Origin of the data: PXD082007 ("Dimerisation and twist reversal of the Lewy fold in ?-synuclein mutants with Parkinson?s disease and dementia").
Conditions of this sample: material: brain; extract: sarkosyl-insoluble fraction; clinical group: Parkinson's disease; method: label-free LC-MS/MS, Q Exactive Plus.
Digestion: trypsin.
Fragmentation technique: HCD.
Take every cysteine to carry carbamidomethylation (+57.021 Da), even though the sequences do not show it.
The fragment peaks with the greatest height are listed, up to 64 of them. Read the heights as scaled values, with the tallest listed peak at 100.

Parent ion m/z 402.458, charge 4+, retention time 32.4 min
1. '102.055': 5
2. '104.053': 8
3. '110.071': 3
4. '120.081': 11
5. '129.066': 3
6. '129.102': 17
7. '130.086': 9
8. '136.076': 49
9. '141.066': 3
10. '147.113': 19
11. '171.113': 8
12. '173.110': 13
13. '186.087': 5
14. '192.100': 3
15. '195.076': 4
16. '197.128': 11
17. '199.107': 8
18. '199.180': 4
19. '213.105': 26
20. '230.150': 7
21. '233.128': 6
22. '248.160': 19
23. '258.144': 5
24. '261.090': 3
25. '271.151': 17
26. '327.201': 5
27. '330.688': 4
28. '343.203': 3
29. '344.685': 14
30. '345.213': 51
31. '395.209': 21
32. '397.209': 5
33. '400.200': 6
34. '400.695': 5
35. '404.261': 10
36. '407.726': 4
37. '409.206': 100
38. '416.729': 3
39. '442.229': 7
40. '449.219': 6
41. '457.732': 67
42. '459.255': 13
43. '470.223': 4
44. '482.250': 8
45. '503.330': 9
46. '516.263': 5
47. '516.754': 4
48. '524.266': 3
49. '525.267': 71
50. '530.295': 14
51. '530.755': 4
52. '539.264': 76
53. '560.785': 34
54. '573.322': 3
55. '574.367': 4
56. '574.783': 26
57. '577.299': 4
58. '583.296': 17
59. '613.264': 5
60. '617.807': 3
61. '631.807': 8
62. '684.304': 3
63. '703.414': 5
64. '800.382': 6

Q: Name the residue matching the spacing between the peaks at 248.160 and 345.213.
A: Subtraction gives 97.053, which matches the residue mass of proline (P) (97.053).

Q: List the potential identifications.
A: RGGNRFEPYANPTK (prob. 0.99)

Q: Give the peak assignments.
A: b7^2 = 409.206 | b9^2 = 539.264 | b8^2 = 457.732 | y3 = 345.213 | imm Y = 136.076 | b10^2 = 574.783 | y2 = 248.160 | y1 = 147.113 | y1-18 = 129.102 | b3 = 271.151 | y5 = 530.295 | b6^2 = 344.685 | y4 = 459.255 | y3^2 = 173.110 | imm F = 120.081 | y1-17 = 130.086 | int(PT) = 199.107 | int(PT-28) = 171.113 | b11^2 = 631.807 | y2-18 = 230.150 | y4-17 = 442.229 | b7-17 = 800.382 | b7-18^2 = 400.200 | b8-17^2 = 449.219 | imm E = 102.055 | y3-18 = 327.201 | int(AN) = 186.087 | b7-17^2 = 400.695 | b9-17^2 = 530.755 | b5-17 = 524.266

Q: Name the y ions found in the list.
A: y1, y2, y3, y4 and y5.

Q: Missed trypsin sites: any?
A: Missed cleavages: 2; C-terminal to R1 and R5.

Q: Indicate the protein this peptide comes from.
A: Heterogeneous nuclear ribonucleoprotein M (HNRNPM, P52272), residues 56 to 69.

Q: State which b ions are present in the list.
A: b3, b6, b7, b8, b9, b10 and b11.